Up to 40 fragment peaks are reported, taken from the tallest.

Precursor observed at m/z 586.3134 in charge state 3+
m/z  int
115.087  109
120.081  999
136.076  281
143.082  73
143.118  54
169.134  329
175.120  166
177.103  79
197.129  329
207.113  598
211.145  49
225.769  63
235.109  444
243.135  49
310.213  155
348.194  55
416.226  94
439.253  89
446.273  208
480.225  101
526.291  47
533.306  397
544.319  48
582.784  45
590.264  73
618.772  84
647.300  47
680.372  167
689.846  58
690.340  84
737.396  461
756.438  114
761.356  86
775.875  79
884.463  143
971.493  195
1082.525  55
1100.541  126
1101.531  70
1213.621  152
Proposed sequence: AYLPVIESFGFSGTLR (confidence 99%)
Precursor mass error: -0.7 ppm | Matched intensity: 81% | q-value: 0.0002 | Measured neutral mass: 1755.918 Da | Order not shown by the fragments: A1-Y2, P4-V5, G13-L15
Peak assignments:
ion	m/z
immonium F	120.081
a2	207.113
y7	737.396
b2	235.109
y5	533.306
int PV-CO	169.134
int PV	197.129
immonium Y	136.076
y4	446.273
y9	971.493
y6	680.372
y1	175.120
int LPV	310.213
y11	1213.621
y8	884.463
y10	1100.541
int PVIE	439.253
y10-H2O	1082.525
b3	348.194
int LP	211.145
int IE	243.135
b5	544.319
int PVIES	526.291

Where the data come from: Sample source (organism): Triticum aestivum. The sample: material: protoplasts; genotype: transient expression of TaSGT1-GFP; treatment: bait TaSGT1-GFP; time: 16 h after transfection; extract: immunoprecipitation eluate. Protease used: trypsin. Ion dissociation was performed by HCD.